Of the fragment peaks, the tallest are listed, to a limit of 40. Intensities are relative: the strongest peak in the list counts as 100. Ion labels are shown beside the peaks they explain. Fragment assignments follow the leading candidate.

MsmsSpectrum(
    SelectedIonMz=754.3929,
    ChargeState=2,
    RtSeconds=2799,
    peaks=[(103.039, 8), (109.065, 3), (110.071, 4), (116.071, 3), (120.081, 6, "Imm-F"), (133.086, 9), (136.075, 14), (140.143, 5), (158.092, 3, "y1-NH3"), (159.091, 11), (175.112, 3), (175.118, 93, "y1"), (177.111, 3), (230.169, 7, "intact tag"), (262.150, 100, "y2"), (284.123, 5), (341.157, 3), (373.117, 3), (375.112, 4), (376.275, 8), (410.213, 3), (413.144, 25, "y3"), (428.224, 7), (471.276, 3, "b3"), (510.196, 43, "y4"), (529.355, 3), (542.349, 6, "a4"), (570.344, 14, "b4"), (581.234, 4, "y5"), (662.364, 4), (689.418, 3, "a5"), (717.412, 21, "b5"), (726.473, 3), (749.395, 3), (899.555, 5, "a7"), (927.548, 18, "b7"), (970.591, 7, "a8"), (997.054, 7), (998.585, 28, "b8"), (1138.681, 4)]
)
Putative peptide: [TMT6plex]-GPSVFPLAPC[Trioxidation]SR
Probability: 0.90
Other contenders: nothing close
Mods: a TMT 6/10/11-plex tag on the N-terminus and trioxidation on C10
Formula: C63[13C]4H107N16[15N]O20S
Error: +0.6 ppm
Share of listed intensity explained: 76%
Order not fixed by the main ion series: G1-S3, P6-L7

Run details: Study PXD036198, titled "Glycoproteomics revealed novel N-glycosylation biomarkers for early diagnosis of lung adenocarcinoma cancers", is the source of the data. Sample source (organism): Homo sapiens. The sample: material: blood plasma; extract: HILIC-enriched N-glycopeptides, deglycosylated with PNGase F; mixed groups: stage I lung adenocarcinoma and healthy controls. The proteins had been digested by trypsin. The fragmentation method was HCD, and the measurements were made on Q Exactive HF.